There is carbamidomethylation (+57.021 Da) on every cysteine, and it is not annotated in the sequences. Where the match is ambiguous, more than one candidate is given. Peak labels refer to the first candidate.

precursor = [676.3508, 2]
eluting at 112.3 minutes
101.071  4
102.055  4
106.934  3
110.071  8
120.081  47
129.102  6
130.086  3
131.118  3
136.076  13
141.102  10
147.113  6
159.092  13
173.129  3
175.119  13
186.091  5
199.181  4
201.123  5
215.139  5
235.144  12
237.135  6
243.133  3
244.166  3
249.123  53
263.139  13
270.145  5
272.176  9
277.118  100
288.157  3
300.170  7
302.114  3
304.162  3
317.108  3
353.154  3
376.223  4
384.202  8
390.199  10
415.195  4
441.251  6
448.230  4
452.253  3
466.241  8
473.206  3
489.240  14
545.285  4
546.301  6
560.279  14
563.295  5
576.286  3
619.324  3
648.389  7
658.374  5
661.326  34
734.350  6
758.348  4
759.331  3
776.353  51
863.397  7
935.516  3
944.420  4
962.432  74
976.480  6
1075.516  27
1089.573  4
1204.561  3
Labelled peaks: 147.113 is y1 +K, 619.324 is y6, 734.350 is y7 +N[Deamidated], 863.397 is y8 +E, 976.480 is y9 +L, 1089.573 is y10 +L, 545.285 is y10^2, 263.139 is b2 +VY, 376.223 is b3 +L, 129.102 is y1-18, 130.086 is y1-17, 201.123 is y2-17, 235.144 is a2, 102.055 is imm E, 136.076 is imm Y
Best hit: VYLLEN[Deamidated]GACLAK
ID confidence: tentative
Other candidates: VYLLEN[Deamidated]GACIAK (tentative)
The I/L forms fit the peaks equally well.
Observed mass: 1350.687 Da

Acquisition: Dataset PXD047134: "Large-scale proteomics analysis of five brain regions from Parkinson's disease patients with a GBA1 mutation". Source species: Homo sapiens. Experimental condition: material: brain tissue; clinical group: idiopathic Parkinson's disease. The sample was digested using trypsin. Mass spectrometer Q Exactive HF, fragmentation HCD.